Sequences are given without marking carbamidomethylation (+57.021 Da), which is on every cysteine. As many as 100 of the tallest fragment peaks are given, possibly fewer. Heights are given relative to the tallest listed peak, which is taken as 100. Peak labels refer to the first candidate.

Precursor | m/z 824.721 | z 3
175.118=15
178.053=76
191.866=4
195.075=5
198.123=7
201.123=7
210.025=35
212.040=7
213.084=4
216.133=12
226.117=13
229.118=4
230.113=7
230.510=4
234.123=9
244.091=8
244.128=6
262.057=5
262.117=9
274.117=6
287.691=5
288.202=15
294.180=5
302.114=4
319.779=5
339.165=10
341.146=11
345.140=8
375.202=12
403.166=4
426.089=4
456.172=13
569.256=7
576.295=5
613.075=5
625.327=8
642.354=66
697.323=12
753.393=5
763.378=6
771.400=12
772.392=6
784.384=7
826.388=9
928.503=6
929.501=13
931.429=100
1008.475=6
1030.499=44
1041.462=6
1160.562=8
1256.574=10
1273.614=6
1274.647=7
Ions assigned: 175.118 (y1+); 198.123 (b2-H2O+); 201.123 (int DL-CO); 216.133 (b2+); 226.117 (int PQ); 229.118 (int DL); 230.113 (int QT); 244.091 (int QD); 274.117 (int DW-CO); 288.202 (y2+); 302.114 (int DW); 341.146 (int PQD); 345.140 (int TQD); 456.172 (int PQDD); 569.256 (int PQDDL); 625.327 (y5-NH3+); 642.354 (y5+); 753.393 (y6-H2O+); 771.400 (y6+); 784.384 (b7+); 931.429 (y7+); 1030.499 (y8+); 1256.574 (b11+)
Hits:
1) SKPQDDLQTQDWVCEPQELR	90%
Cleavages seen: 9 of 19; From protein: Testis-expressed protein 22 (Tex22, Q9D9U4); Location: 41-60; Neutral mass: 2471.141 Da

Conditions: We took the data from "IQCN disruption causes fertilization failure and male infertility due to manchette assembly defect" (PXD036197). The biological source of the sample is Mus musculus. Recorded for this sample: strain: C57BL/6J; material: testis; time: 8 weeks of age; extract: calmodulin immunoprecipitation eluate. The enzyme used for digestion was trypsin. Instrument of acquisition: Q Exactive HF. Multiply charged fragments may be listed at their singly charged m/z, since the data were charge-deconvoluted.